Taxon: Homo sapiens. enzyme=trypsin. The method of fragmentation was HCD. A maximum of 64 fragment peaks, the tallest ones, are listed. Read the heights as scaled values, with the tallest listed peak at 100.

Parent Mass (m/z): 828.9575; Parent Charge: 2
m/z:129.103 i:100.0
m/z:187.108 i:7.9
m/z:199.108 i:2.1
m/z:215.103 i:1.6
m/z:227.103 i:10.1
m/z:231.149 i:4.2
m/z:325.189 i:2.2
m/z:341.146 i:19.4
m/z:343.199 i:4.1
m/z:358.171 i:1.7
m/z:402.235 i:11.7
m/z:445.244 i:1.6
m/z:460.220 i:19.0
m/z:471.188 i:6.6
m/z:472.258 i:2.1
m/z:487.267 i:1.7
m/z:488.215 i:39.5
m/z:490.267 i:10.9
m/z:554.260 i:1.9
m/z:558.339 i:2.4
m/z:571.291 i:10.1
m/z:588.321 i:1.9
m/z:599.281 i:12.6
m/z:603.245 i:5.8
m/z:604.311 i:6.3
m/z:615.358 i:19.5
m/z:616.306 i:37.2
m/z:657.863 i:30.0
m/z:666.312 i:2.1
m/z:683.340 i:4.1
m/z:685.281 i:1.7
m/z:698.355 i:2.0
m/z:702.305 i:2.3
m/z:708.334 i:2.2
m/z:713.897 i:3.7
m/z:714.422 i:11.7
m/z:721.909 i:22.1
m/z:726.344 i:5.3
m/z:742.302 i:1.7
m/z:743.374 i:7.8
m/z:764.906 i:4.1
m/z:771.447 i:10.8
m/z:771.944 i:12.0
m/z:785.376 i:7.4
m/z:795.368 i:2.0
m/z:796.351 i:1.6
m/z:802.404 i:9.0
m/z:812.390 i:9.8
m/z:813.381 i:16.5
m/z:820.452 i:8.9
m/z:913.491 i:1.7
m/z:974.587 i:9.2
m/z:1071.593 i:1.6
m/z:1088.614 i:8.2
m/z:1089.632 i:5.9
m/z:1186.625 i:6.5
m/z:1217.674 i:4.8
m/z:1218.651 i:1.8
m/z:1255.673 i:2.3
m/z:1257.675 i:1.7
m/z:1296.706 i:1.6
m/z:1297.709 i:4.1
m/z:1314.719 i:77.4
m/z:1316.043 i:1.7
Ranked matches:
  DVKPENFLVGRPGTK (very strong)
Precursor error: +0.6 ppm
Intensity explained: 70%
Source protein: Casein kinase I isoform gamma-2 (CSNK1G2, P78368)
Position in protein: 165-179
Organism: Homo sapiens
Neutral mass: 1655.900 Da
Stretches of unproven order: F7-L8, P12-K15
Assignments: 129.10 [y1-H2O], 187.11 [a2], 199.11 [int. PE-CO], 215.10 [b2], 227.10 [int. PE], 325.19 [b3-H2O], 341.15 [int. PEN], 343.20 [b3], 402.24 [y4], 488.22 [int. PENF], 558.34 [y5], 615.36 [y6], 657.86 [y12^2], 666.31 [b6-NH3], 683.34 [b6], 714.42 [y7], 721.91 [y13^2], 771.45 [y14^2], 771.94 [y14^2 isotope], 812.39 [b7-H2O], 813.38 [b7-NH3], 820.45 [parent-NH3^2], 974.59 [y9], 1071.59 [y10-NH3], 1088.61 [y10], 1217.67 [y11], 1255.67 [b11], 1296.71 [y12-H2O], 1314.72 [y12]